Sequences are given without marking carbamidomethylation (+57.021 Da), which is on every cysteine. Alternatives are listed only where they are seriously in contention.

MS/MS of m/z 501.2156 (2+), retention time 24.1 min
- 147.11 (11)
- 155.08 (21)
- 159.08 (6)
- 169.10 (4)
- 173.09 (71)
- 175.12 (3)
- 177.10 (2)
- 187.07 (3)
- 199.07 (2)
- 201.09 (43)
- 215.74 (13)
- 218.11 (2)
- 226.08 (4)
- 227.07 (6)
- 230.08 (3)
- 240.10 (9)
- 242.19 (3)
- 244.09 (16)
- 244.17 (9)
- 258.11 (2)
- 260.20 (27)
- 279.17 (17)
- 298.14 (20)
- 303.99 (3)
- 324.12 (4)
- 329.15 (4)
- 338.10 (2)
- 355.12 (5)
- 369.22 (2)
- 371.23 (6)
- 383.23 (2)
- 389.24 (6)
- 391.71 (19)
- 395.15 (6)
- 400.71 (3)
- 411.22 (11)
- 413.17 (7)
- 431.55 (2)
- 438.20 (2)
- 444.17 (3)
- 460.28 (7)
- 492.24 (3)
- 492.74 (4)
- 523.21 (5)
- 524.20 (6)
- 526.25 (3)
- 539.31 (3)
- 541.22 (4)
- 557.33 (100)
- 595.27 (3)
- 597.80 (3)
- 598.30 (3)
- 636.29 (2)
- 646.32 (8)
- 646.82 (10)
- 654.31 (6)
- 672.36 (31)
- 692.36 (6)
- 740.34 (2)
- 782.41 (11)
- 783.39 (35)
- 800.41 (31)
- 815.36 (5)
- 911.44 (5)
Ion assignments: 147.11 -> y1+ +K, 595.27 -> y5+, 298.14 -> y5++, 815.36 -> y7+ +GY, 187.07 -> b2+ +DA, 244.09 -> b3+ +G, 226.08 -> b3-H2O+, 159.08 -> a2+
Proposed peptide: DAGYSTEMK, 0.90
Molecular formula: C41H64N10O17S; Calculated monoisotopic mass: 1000.4172 Da; Backbone bonds with an ion: 4 of 8; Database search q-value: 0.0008; Protein match: Mitochondrial enolase superfamily member 1 (ENOSF1, Q2KIA9); Residues: 411-419; Neutral mass: 1000.417 Da

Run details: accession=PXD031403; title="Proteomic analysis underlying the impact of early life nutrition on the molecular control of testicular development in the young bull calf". The sample under study is from Bos taurus. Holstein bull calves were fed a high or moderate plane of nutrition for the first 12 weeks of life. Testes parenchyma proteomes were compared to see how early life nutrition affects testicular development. Experimental condition: material: testes parenchyma. Digestion: trypsin. MS2 spectra: HCD, acquired on Q Exactive.